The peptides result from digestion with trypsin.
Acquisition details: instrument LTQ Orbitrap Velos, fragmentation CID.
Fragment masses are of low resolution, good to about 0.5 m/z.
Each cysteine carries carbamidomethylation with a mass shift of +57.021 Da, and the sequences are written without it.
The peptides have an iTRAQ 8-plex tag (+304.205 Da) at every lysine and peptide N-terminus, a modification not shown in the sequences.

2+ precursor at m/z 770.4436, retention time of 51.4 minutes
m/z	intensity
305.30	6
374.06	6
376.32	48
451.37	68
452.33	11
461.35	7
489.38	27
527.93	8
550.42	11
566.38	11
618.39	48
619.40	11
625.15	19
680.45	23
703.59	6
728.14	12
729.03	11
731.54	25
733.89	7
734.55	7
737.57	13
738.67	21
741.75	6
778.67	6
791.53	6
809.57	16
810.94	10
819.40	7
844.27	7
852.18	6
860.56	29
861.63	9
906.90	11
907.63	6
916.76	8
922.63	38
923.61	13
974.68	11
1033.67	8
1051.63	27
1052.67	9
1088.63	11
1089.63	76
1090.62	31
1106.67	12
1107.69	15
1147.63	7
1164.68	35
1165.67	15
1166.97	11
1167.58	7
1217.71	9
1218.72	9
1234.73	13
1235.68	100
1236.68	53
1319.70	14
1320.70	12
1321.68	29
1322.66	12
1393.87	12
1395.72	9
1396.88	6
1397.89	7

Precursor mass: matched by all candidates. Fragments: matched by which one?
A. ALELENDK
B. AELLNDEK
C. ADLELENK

Choose A, ALELENDK. The matched b and y ions number 15 for A, 9 for B and 5 for C.

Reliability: 0.99
Labelled peaks:
- b1, 376.32
- y1, 451.37
- y1 iso1, 452.33
- a2, 461.35
- b2, 489.38
- y2, 566.38
- b3, 618.39
- b3 iso1, 619.40
- y3, 680.45
- a4, 703.59
- b4, 731.54
- y4-18, 791.53
- y4, 809.57
- b5, 860.56
- b5 iso1, 861.63
- y5, 922.63
- y5 iso1, 923.61
- b6, 974.68
- y6-18, 1033.67
- y6, 1051.63
- y6 iso1, 1052.67
- b7, 1089.63
- b7 iso1, 1090.62
- y7-17, 1147.63
- y7, 1164.68
- y7 iso1, 1165.67